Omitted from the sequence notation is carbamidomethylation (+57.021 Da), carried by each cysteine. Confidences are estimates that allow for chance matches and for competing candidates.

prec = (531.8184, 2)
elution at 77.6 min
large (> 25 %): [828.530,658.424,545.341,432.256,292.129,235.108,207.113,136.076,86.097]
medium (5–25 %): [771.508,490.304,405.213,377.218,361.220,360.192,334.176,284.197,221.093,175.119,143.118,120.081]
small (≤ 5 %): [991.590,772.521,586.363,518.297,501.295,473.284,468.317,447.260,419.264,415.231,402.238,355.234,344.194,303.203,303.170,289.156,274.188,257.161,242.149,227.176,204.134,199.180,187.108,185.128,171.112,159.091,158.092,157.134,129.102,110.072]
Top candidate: AYGLLLASVR (high, 99%)
Modified residues: none
Molecular formula: C49H83N13O13
Monoisotopic mass: 1061.6233 Da
Precursor mass error: -1.0 ppm
Intensity explained: 93%
Bonds covered: 9 of 9
Observed mass: 1061.622 Da
Residues the ladder does not order: none
Peaks accounted for:
* 86.097 = Imm-L/I
* 136.076 = Imm-Y
* 143.118 = int(GL-CO)
* 157.134 = int(LA-CO)
* 158.092 = y1-NH3
* 171.112 = int(GL)
* 175.119 = y1
* 185.128 = int(LA)
* 187.108 = int(SV)
* 199.180 = int(LL-CO)
* 207.113 = a2
* 221.093 = int(YG)
* 227.176 = int(LL)
* 235.108 = b2
* 257.161 = y2-NH3
* 274.188 = y2
* 284.197 = int(GLL)
* 292.129 = b3
* 334.176 = int(YGL)
* 344.194 = y3-NH3
* 361.220 = y3
* 377.218 = a4
* 405.213 = b4
* 415.231 = y4-NH3
* 432.256 = y4
* 447.260 = int(YGLL)
* 490.304 = a5
* 518.297 = b5
* 545.341 = y5
* 658.424 = y6
* 771.508 = y7
* 828.530 = y8
* 991.590 = y9

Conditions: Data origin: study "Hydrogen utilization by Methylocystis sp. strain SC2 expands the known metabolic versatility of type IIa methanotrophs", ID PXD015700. Derived from Methylocystis hydrogenophila. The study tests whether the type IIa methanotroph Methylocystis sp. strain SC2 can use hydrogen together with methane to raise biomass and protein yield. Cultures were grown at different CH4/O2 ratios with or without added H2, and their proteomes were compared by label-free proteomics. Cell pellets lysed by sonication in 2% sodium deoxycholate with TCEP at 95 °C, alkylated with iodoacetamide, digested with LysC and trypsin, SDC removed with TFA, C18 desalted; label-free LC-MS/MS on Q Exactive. Conditions of this sample: strain: SC2; material: cells. Digested with trypsin. The measurements were made on Q Exactive.